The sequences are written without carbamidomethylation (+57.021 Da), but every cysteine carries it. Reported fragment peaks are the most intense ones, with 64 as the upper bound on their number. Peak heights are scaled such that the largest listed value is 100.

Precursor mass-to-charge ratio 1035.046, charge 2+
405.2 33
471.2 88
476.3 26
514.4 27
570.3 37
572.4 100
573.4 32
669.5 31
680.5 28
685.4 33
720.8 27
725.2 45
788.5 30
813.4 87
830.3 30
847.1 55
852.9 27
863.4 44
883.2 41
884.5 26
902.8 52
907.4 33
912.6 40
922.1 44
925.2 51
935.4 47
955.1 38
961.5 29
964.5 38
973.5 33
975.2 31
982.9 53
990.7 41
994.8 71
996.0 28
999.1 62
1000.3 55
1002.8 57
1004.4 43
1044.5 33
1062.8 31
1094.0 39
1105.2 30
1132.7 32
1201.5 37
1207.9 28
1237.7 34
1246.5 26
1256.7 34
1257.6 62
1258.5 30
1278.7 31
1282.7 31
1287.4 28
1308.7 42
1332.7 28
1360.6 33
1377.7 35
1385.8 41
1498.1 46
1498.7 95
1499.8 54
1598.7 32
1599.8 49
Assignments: 471.2 -> y(4) or b(4), 570.3 -> b(5), 572.4 -> y(5), 573.4 -> y(5)+i, 669.5 -> b(6), 685.4 -> y(6), 813.4 -> y(8), 912.6 -> y(9), 1256.7 -> b(11), 1287.4 -> y(12), 1499.8 -> y(14), 1598.7 -> y(15) or b(15)
Rank 1: [Gln->pyro-Glu]-QYPVVVLTCNVGALTPAQR
Match probability: 0.99
Formula: C92H149N25O27S; Explained intensity: 22%; Organism: Trypanosoma cruzi

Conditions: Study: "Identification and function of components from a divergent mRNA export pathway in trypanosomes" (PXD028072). Taxonomy: Trypanosoma cruzi Dm28c. Conditions of this sample: strain: Dm28c; genotype: wild type. Proteins were cut into peptides with trypsin. Recorded on LTQ Orbitrap XL ETD. Fragment masses are of low resolution, good to about 0.5 m/z.